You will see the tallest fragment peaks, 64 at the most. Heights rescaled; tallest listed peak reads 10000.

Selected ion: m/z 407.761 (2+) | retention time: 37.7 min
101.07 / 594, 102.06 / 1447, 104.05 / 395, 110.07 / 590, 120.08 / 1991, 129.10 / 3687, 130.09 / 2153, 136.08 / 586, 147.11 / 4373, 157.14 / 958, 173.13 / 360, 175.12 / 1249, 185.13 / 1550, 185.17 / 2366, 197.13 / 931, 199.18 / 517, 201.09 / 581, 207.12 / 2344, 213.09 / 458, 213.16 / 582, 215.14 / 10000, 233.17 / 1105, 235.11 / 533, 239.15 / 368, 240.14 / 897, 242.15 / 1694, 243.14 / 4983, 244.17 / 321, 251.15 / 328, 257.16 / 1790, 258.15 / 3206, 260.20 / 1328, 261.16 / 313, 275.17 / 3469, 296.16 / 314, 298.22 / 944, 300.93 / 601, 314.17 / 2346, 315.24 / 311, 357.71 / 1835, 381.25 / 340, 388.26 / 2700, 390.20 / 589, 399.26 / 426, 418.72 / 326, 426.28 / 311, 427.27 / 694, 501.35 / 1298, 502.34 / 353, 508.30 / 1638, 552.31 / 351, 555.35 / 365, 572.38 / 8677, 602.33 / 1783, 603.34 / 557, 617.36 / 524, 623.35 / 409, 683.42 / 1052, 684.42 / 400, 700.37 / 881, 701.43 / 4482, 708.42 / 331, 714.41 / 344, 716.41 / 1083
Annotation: 215.14 -> a2; 572.38 -> y5; 243.14 -> b2; 701.43 -> y6; 147.11 -> y1; 129.10 -> y1-H2O; 275.17 -> y2; 258.15 -> y2-NH3; 388.26 -> y3; 314.17 -> b3; 130.09 -> y1-NH3; 257.16 -> y2-H2O; 242.15 -> IQ internal; 185.13 -> AL internal; 102.06 -> imm(E); 501.35 -> y4; 683.42 -> y6-H2O; 157.14 -> AL-CO internal; 298.22 -> ALI internal; 101.07 -> imm(Q); 201.09 -> EA internal; 555.35 -> y5-NH3; 296.16 -> b3-H2O; 426.28 -> ALIQ internal
Sequences that fit:
* LEALIQK 99%
Molecular formula: C37H67N9O11 | Calculated mass: 813.4960 Da | Matched intensity: 67% | Cleavages seen: 6 of 6 | Observed mass: 813.507 Da | Order not shown by the fragments: none

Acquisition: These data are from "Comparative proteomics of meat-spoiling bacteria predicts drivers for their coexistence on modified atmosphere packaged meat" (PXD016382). Sample details: material: bacterial cells; medium: meat simulation medium; time: exponential growth phase. Proteins were digested with trypsin. Acquisition: HCD on Q Exactive HF-X.